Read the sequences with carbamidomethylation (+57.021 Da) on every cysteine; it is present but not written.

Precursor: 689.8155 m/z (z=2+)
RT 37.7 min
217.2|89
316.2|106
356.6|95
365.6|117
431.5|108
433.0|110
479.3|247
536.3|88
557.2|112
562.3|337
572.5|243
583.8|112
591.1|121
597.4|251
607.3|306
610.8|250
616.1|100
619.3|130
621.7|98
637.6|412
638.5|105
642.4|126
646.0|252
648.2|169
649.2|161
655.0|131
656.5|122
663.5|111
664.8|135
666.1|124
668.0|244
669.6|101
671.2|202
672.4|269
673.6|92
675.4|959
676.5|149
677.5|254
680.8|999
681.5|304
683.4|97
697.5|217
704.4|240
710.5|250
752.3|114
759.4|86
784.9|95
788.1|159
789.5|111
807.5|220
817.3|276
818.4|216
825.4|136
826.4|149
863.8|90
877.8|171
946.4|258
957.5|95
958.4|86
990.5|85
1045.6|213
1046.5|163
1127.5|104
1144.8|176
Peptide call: ACPM[Oxidation]DILEVVES, probability 99%
Chemical formula: C57H95N13O22S2
Precursor error: +0.6 ppm
Explained intensity: 33%
Bonds covered: 6 of 11
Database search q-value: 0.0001
Measured neutral mass: 1377.616 Da
Identified fragments: y(3)-H2O (316.2), y(5) (562.3), b(5) (591.1), y(6) (675.4), y(6) isotope (676.5), precursor-H2O++ (680.8), b(6) (704.4), b(7) (817.3), b(8) (946.4), b(9) (1045.6), b(9) isotope (1046.5), b(10) (1144.8)

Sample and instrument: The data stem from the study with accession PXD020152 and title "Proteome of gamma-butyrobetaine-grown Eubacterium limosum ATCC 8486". Sample species: Eubacterium limosum. Sample details: strain: ATCC 8486; genome: CP019962.1; material: cells; treatment: gamma-butyrobetaine as growth substrate; dose: 50 mM; medium: defined anaerobic low salt medium. Protease used: trypsin. What were the spectra measured on? Orbitrap Fusion. Fragment tolerance: 0.5 m/z.